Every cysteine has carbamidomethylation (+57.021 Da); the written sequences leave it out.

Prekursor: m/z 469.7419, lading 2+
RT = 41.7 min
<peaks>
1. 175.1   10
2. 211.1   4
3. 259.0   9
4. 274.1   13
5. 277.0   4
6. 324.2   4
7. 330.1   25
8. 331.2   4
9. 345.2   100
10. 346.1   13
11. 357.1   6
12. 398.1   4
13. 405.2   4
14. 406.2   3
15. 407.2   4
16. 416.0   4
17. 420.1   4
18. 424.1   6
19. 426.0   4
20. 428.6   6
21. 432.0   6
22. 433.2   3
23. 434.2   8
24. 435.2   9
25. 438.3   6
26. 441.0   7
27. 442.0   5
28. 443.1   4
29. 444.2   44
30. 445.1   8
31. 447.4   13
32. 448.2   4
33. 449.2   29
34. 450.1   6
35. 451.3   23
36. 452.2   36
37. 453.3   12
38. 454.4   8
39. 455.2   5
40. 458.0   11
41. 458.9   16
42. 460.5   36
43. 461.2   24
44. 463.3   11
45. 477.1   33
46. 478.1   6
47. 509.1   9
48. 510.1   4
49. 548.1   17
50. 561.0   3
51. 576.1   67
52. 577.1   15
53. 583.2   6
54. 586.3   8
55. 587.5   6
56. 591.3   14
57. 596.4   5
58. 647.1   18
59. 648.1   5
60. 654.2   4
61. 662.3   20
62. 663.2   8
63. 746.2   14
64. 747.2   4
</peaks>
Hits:
1. EM(+15.99)AFVAVR: 0.99
Modified residues: oxidation on M2
Precursor mass error: +0.1 ppm
Bonds covered: 7 of 7
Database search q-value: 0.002
Protein match: Peptidyl-lysine N-acetyltransferase PatZ (patZ, P76594)
Protein positions: 778-785
Organism: Escherichia coli
Residues whose order the peaks leave open: none
Assigned peaks:
345.2  y3
576.1  b5-H2O
444.2  y4
460.5  precursor-H2O^2+
477.1  b4-H2O
330.1  b3-H2O
662.3  y6
647.1  b6-H2O
577.1  b5-H2O isotope
591.3  y5
746.2  b7-H2O
274.1  y2
175.1  y1
259.0  b2-H2O
663.2  y6 isotope
445.1  y4 isotope
478.1  b4-H2O isotope
648.1  b6-H2O isotope
405.2  y7^2+
747.2  b7-H2O isotope
277.0  b2

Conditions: The sample analysed here came from Escherichia coli. Sample conditions: method: C18 nanoLC, Orbitrap Fusion Lumos, positive mode, DDA CID. The proteins were cleaved with trypsin. Note that fragmentation was by CID. MS2 resolution: low (0.5 m/z tolerance).